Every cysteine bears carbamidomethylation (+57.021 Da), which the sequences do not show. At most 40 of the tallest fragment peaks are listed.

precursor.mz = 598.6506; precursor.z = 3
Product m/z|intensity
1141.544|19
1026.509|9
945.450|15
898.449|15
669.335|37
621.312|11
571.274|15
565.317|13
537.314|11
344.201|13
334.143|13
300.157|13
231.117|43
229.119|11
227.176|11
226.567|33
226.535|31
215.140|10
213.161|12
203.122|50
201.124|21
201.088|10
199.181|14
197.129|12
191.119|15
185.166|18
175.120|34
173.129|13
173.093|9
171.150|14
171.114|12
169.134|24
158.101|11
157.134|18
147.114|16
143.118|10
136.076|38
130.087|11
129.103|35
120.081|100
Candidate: MVILPVDQGFEHGPVR [99%]
PTMs: none
Chemical formula: C81H128N22O22S
Precursor mass error: +0.3 ppm
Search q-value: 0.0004
Fragment assignments: 120.081 is imm F, 169.134 is int(PV-CO), 175.120 is y1+, 185.166 is int(VI-CO), 197.129 is int(PV), 199.181 is int(IL-CO), 203.122 is a2+, 213.161 is int(VI), 227.176 is int(IL), 231.117 is b2+, 334.143 is int(GFE), 344.201 is b3+, 565.317 is y5+, 571.274 is y10++, 669.335 is y12++, 898.449 is y8+, 1026.509 is y9+, 1141.544 is y10+

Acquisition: Sample conditions: material: tomb wall material. Proteins were cut into peptides with trypsin. Mass spectrometer: Orbitrap Exploris 480.